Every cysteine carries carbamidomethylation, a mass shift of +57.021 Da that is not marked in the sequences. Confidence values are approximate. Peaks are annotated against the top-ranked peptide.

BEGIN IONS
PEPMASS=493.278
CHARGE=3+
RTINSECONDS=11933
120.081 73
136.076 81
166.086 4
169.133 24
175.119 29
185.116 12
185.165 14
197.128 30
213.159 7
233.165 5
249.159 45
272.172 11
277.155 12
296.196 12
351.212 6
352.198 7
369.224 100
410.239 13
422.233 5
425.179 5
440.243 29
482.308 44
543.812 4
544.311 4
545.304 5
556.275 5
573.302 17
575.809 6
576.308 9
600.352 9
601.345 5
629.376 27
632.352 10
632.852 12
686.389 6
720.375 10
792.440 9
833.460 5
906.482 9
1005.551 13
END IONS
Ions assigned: y1 175.119; y2 272.172; y3 369.224; y3++ 185.116; y4 482.308; y5 629.376; y6 792.440; y7 906.482; y8 1005.551; y10++ 601.345; b2 277.155; b6 686.389; y3-H2O 351.212; y3-NH3 352.198; a2 249.159; int. PV-CO 169.133; int. PV 197.128; int. PVV 296.196; int. PVVN 410.239; int. NYF 425.179; int. PVVNY 573.302; int. PVVNYF 720.375; immonium F 120.081; immonium Y 136.076
First choice: LYPVVNYFIPPR
Probability correct: 0.99
Competing matches: nothing close
Modified residues: none | Calculated mass: 1476.8129 Da | Explained intensity: 82% | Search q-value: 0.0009 | Residues the ladder does not order: L1-Y2, P3-V4

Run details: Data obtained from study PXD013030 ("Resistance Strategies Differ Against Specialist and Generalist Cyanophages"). Recorded for this sample: organism: Synechococcus; treatment: cyanophage infection. Proteins were proteolysed with trypsin. Acquired on Q Exactive with HCD.